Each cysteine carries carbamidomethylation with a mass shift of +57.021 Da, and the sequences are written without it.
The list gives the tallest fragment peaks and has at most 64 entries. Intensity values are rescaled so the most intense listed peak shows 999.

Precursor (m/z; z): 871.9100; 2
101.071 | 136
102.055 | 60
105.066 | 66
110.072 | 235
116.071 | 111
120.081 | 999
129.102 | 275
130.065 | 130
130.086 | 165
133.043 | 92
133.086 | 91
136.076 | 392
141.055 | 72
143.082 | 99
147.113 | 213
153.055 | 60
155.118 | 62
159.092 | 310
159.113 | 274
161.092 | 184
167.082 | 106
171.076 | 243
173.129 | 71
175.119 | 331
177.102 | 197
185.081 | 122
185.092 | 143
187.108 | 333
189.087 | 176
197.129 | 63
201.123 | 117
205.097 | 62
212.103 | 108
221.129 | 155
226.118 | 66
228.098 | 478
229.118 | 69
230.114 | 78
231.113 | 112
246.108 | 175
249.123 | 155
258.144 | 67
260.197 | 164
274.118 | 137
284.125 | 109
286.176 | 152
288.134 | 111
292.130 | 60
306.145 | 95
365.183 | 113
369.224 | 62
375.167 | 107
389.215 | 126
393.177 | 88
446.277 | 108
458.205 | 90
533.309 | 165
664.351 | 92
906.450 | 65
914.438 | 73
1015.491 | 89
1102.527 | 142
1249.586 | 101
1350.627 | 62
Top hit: TSGFTFSTSYMSWLK, very strong, 99%
Mods: none
Molecular formula: C81H115N17O24S
Calculated monoisotopic mass: 1741.8022 Da
Precursor mass error: +1.9 ppm
Intensity explained: 61%
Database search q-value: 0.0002
Protein's organism: Rattus norvegicus
Precursor neutral mass: 1741.805 Da
Order not shown by the fragments: T1-S2, S9-Y10
Explained peaks:
120.081  imm. F
129.102  y1-H2O
130.086  y1-NH3
136.076  imm. Y
147.113  y1
159.092  imm. W
161.092  a2
171.076  b2-H2O
177.102  int. GF-CO
189.087  b2
205.097  int. GF
221.129  int. FT-CO
228.098  b3-H2O
231.113  int. FT-H2O
246.108  b3
249.123  int. FT
260.197  y2
274.118  int. SW
288.134  int. GFT-H2O
292.130  int. SGF
306.145  int. GFT
365.183  a4
375.167  b4-H2O
393.177  b4
446.277  y3
533.309  y4
664.351  y5
914.438  y7
1015.491  y8
1102.527  y9
1249.586  y10

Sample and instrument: Taxon: Rattus norvegicus. Experimental condition: method: nanoLC-MS/MS, data-dependent acquisition, label-free. Protein cleavage by trypsin.